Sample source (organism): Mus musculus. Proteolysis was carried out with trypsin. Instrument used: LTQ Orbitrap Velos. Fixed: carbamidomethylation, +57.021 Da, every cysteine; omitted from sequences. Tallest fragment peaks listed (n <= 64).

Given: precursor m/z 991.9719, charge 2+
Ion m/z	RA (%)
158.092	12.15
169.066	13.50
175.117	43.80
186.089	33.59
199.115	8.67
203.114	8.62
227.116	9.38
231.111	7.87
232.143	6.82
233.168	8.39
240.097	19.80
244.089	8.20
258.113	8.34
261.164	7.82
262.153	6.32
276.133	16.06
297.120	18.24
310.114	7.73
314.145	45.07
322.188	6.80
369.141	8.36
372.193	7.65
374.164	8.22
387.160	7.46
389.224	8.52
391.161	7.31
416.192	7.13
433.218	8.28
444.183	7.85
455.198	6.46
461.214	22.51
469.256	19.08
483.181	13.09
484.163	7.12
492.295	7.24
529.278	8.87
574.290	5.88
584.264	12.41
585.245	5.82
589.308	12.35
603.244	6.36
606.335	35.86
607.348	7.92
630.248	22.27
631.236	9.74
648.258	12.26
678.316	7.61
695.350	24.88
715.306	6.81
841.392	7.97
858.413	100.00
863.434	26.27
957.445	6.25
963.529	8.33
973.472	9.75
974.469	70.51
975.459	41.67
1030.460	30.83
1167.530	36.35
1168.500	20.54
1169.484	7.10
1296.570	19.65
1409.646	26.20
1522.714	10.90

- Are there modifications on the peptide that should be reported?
  The answer is no.

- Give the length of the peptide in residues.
  16 residues long.

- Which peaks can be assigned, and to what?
  175.117 -> y1+, 322.188 -> y2+, 469.256 -> y3+, 695.350 -> y5+, 858.413 -> y6+, 1030.460 -> y8+, 1167.530 -> y9+, 584.264 -> y9++, 1296.570 -> y10+, 1409.646 -> y11+, 186.089 -> b2+, 314.145 -> b3+, 461.214 -> b4+, 678.316 -> y5-NH3+, 841.392 -> y6-NH3+, 297.120 -> b3-NH3+, 444.183 -> b4-NH3+, 158.092 -> a2+, 433.218 -> a4+, 276.133 -> internal-QF, 310.114 -> internal-HGD

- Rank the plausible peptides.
  1) GQQFILEHGDYPEFFR	0.99

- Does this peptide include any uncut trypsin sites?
  There are none.